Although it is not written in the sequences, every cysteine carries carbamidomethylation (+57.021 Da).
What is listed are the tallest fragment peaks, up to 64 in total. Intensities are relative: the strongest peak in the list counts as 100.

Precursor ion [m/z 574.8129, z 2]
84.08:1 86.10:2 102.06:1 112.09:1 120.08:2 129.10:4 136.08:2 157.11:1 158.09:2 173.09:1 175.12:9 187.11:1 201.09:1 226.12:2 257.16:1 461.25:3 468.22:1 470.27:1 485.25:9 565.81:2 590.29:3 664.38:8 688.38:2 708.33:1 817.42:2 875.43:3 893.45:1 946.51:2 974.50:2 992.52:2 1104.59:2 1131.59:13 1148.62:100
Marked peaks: 175.12 [y1], 664.38 [y6], 893.45 [y8], 992.52 [y9], 485.25 [b4], 875.43 [b8], 974.50 [b9], 157.11 [y1-H2O], 158.09 [y1-NH3], 257.16 [y2-NH3], 468.22 [b4-NH3], 946.51 [a9], 565.81 [p-H2O 2+], 1148.62 [p], 112.09 [R-NH3 immonium], 120.08 [F immonium]
Match: RVNDFATAVR 99%
Modified residues: none | Precursor mass error: +1.3 ppm | Matched intensity: 77% | Backbone bonds with an ion: 5 of 9 | From protein: Cytochrome c oxidase subunit 6, mitochondrial (BJF96_g1399, A0A2J8DD47) | Residues: 107-116 | Taxon: Verticillium dahliae | Neutral mass: 1147.611 Da

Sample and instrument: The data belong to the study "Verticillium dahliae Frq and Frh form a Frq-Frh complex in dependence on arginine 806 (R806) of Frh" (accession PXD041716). Species: Verticillium dahliae JR2. Recorded for this sample: strain: JR2; material: mycelium; medium: simulated xylem medium; time: 2 days; extract: GFP pull-down eluate. For digestion, trypsin was used. Spectrometer: Q Exactive HF. Where isotope peaks gave a fragment's charge, it was converted to its singly charged m/z.